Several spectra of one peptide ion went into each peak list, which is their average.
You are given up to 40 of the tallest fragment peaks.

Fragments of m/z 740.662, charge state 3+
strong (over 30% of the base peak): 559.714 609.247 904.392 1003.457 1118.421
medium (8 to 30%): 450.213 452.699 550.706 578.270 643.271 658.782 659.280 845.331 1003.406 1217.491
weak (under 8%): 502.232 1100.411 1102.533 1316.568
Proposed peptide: QDHYVSDTGDVVYYQTDSK - probable, 90%
Modifications: none | Molecular formula: C96H138N24O37 | Calculated mass: 2218.9655 Da | Bonds covered: 8 of 18 | Order not shown by the fragments: Q1-V5, S6-D7, T8-G9, T16-K19
Fragment assignments:
450.21,y4
452.70,y7^2
502.23,y8^2
550.71,b10-H2O^2
559.71,b10^2
578.27,y5
609.25,b11^2
643.27,b5
658.78,b12^2
659.28,b12^2 isotope
845.33,b7
904.39,y7
1003.41,b9
1003.46,y8
1100.41,b10-H2O
1102.53,y9
1118.42,b10
1217.49,b11
1316.57,b12

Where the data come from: The analysed material came from Zea mays. The fragmentation method was CID.